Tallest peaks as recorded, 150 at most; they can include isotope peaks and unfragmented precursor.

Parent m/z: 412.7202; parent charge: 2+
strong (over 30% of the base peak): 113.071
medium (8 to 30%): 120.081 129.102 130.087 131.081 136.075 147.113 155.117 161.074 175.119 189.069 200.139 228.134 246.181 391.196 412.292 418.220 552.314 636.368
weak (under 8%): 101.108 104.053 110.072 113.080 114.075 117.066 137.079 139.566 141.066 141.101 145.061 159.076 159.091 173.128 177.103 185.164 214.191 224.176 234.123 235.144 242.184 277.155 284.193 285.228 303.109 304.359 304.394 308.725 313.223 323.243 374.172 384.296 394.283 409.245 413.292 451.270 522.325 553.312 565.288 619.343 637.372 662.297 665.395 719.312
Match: GMNLYVK
Conf.: 98%
PTMs: none
Chemical formula: C37H61N9O10S
Precursor mass error: -0.4 ppm
Explained intensity: 36%
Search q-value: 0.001
Protein match: RRM domain-containing protein (PCOR1329_LOCUS28283, A0ABN9SD73)
Position in protein: 17-23
Measured neutral mass: 823.426 Da
Order not shown by the fragments: G1-M2
Peaks accounted for: 161.074 -> a2, 136.075 -> immonium Y, 147.113 -> y1, 129.102 -> y1-H2O, 246.181 -> y2, 130.087 -> y1-NH3, 391.196 -> internal NLY, 636.368 -> y5, 189.069 -> b2, 409.245 -> y3, 637.372 -> y5 iso1, 522.325 -> y4, 104.053 -> immonium M, 619.343 -> y5-NH3, 101.108 -> immonium K, 303.109 -> b3, 137.079 -> immonium Y iso1

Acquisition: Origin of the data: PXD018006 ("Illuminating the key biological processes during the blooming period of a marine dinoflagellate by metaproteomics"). Sample: Prorocentrum donghaiense. Sample conditions: material: cells (field phytoplankton); setting: coastal sea, dinoflagellate bloom area; extract: tryptic peptides, high-pH reversed-phase fraction. Digested with trypsin. Fragmentation: HCD; instrument: Q Exactive HF.